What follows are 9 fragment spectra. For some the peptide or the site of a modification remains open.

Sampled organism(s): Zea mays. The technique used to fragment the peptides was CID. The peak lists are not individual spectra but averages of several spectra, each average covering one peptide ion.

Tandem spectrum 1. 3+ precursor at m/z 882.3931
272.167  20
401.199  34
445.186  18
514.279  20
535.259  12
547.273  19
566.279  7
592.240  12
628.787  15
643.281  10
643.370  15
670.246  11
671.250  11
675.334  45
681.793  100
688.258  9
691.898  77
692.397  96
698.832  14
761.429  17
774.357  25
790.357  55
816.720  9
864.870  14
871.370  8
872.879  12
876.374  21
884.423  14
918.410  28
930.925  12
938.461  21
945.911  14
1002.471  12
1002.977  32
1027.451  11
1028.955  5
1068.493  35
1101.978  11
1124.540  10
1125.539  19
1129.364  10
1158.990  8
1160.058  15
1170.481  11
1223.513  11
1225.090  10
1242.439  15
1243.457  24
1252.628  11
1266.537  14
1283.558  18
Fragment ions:
y5	547.273
y6 +Q	675.334
y7 +D	790.357
y8 +Q	918.410
y12²⁺	681.793
y16²⁺	945.911
y17²⁺ +Y	1027.451
y21²⁺	1266.537
b4	445.186
b5 +F	592.240
b9	1170.481
b10 +L	1283.558
precursor-H2O³⁺	876.374
internal-PTDMQD	688.258
Ranking: {"LSEDFYFHMLPTDMQDQGSLDR": 0.90}
Calculated monoisotopic mass: 2644.1574 Da
Cleavages seen: 10 of 21

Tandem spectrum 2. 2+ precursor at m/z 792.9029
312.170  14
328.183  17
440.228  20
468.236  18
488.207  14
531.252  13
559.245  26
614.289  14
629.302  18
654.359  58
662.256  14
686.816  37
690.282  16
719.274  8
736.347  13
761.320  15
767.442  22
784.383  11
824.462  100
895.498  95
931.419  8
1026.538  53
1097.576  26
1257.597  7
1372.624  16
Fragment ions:
y2 +HR	312.170
y3 +Q	440.228
y5 +TI	654.359
y6 +I	767.442
y7 +G	824.462
y8 +A	895.498
y9 +M	1026.538
y10 +A	1097.576
y11 +C[Carbamidomethyl]	1257.597
y11²⁺	629.302
y12 +D	1372.624
y12²⁺	686.816
y13²⁺ +V	736.347
b3 +LVD	328.183
b4 +C[Carbamidomethyl]	488.207
b5 +A	559.245
b6 +M	690.282
b7 +A	761.320
b9 +GI	931.419
a5	531.252
precursor-NH3²⁺	784.383
Ranking: {"LVDC[Carbamidomethyl]AMAGITIQHR": 0.99}
Calculated monoisotopic mass: 1583.7912 Da
Cleavages seen: 11 of 13

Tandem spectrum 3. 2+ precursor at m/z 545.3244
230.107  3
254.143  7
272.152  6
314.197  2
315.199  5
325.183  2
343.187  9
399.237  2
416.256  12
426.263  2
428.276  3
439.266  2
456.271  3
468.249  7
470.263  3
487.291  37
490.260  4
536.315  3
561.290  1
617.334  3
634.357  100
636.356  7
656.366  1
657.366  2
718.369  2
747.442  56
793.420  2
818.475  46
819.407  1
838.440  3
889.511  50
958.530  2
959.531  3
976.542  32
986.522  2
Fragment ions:
y4	416.256
y5 +A	487.291
y6 +F	634.357
y7 +L	747.442
y8 +A	818.475
y9 +A	889.511
y10 +S	976.542
b3 +LSA	272.152
b4 +A	343.187
b5 +L	456.271
y5-NH3	470.263
y6-NH3	617.334
y10-H2O	958.530
b3-H2O	254.143
b4-H2O	325.183
b7-H2O	656.366
a4	315.199
a5	428.276
precursor-H2O²⁺	536.315
internal-SAA	230.107
Ranking: {"LSAALFAGLAR": 0.99}
Calculated monoisotopic mass: 1088.6342 Da
Cleavages seen: 7 of 10

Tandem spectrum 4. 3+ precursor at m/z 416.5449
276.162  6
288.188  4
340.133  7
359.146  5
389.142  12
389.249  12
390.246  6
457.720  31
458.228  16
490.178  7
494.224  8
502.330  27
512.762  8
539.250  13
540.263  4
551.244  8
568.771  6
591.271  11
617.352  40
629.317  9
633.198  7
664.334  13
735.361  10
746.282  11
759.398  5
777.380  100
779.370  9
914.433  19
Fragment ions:
y2 +TR	276.162
y3 +L	389.249
y4 +L	502.330
y5 +D	617.352
y6 +C[Carbamidomethyl]	777.380
y7 +H	914.433
y7²⁺	457.720
y8²⁺ +Y	539.250
b6	746.282
internal-C[Carbamidomethyl]DL	389.142
y3 M+1	390.246
y7²⁺ M+1	458.228
Ranking: {"LGYHC[Carbamidomethyl]DLLTR": 0.99}
Calculated monoisotopic mass: 1246.6128 Da
Cleavages seen: 7 of 9

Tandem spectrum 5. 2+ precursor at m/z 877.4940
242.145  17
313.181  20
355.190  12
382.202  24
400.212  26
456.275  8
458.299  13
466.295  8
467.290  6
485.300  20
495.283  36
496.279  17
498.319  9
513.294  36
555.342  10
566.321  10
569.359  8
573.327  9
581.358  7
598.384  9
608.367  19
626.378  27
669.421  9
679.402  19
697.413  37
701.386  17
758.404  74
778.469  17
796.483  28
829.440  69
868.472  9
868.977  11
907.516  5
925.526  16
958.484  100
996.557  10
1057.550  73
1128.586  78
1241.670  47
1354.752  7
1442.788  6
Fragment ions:
y4	458.299
y5 +D	573.327
y6 +Q	701.386
y7 +G	758.404
y8 +A	829.440
y9 +E	958.484
y10 +V	1057.550
y11 +A	1128.586
y12 +L	1241.670
y13 +I	1354.752
b2 +LQ	242.145
b3 +A	313.181
b4 +S	400.212
b5 +I	513.294
b6 +L	626.378
b7 +A	697.413
b8 +V	796.483
b9 +E	925.526
b10 +A	996.557
b4-H2O	382.202
b5-H2O	495.283
b6-H2O	608.367
b7-H2O	679.402
b8-H2O	778.469
b9-H2O	907.516
a5	485.300
a6	598.384
a7	669.421
precursor-H2O²⁺	868.472
precursor-NH3²⁺	868.977
b5-H2O M+1	496.279
Ranking: {"LQASILAVEAGQDAVIR": 0.99}
Calculated monoisotopic mass: 1752.9734 Da
Cleavages seen: 12 of 16

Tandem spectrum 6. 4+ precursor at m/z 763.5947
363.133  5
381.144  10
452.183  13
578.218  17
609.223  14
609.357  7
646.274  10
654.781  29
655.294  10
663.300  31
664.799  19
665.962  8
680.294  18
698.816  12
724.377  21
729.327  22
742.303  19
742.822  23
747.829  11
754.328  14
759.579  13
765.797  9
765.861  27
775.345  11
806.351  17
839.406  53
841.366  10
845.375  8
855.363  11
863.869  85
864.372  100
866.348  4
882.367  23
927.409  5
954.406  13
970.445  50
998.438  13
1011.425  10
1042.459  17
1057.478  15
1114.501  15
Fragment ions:
y5	609.357
y6 +D	724.377
y7 +D	839.406
y8 +M	970.445
y9 +S	1057.478
y10 +G	1114.501
y12²⁺ +PN	663.300
b3 +NEH	381.144
b4 +A	452.183
b6 +LD	680.294
b8 +MA	882.367
b14²⁺	729.327
b16²⁺ +PG	806.351
b17²⁺ +D	863.869
y12-NH3²⁺	654.781
b3-H2O	363.133
b8-H2O	864.372
b17-NH3²⁺	855.363
Ranking: {"NEHALDMAAPVHGNPGDPNGSMDDYSLVK": 0.90}
Calculated monoisotopic mass: 3050.3498 Da
Cleavages seen: 13 of 28

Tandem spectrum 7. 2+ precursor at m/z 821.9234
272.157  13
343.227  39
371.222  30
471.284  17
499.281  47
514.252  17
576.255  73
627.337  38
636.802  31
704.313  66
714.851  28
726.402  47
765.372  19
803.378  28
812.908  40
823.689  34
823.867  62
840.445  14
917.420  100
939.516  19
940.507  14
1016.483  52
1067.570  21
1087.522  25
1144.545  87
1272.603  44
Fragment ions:
y5	576.255
y6 +Q	704.313
y7 +V	803.378
y8 +N	917.420
y9 +V	1016.483
y10 +A	1087.522
y11 +G	1144.545
y12 +Q	1272.603
y12²⁺	636.802
y14²⁺ +GV	714.851
y15²⁺ +T	765.372
b3 +LTG	272.157
b4 +V	371.222
b5 +Q	499.281
b7 +GA	627.337
b8 +V	726.402
b9 +N	840.445
b10 +V	939.516
b11 +Q	1067.570
a4	343.227
a5	471.284
precursor-H2O²⁺	812.908
b10 M+1	940.507
Ranking: {"LTGVQGAVNVQGEDQK": 0.99}
Calculated monoisotopic mass: 1641.8322 Da
Cleavages seen: 11 of 15

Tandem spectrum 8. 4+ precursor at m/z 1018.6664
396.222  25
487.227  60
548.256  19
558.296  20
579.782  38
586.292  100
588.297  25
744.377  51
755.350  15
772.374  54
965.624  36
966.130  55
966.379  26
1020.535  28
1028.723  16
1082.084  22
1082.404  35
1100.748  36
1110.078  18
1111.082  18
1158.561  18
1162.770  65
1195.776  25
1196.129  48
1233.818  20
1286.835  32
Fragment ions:
y4	548.256
y6 +PV	744.377
y10	1158.561
y10²⁺	579.782
y28³⁺	1100.748
y29³⁺ +W	1162.770
y30³⁺ +V	1195.776
y32³⁺ +C[Carbamidomethyl]L	1286.835
b4	487.227
b5 +V	586.292
b6 +W	772.374
b28³⁺	1110.078
b6-NH3	755.350
a5	558.296
y30³⁺ M+1	1196.129
Ranking: {"NVC[Carbamidomethyl]LVWGC[Carbamidomethyl]C[Carbamidomethyl]PMEGATC[Carbamidomethyl]C[Carbamidomethyl]KDHASC[Carbamidomethyl]C[Carbamidomethyl]PPGYPVC[Carbamidomethyl]NVR": 0.60}

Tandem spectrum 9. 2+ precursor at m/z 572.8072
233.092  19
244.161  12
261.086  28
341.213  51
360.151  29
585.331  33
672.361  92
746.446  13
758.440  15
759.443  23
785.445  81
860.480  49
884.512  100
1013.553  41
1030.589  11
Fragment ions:
y2 +PK	244.161
y3 +P	341.213
y5 +PF	585.331
y6 +S	672.361
y7 +I	785.445
y8 +V	884.512
y9 +E	1013.553
b2 +ME	261.086
b3 +V	360.151
a2	233.092
Ranking: {"MEVISPFPPK": 0.99}
Calculated monoisotopic mass: 1143.5998 Da
Cleavages seen: 7 of 9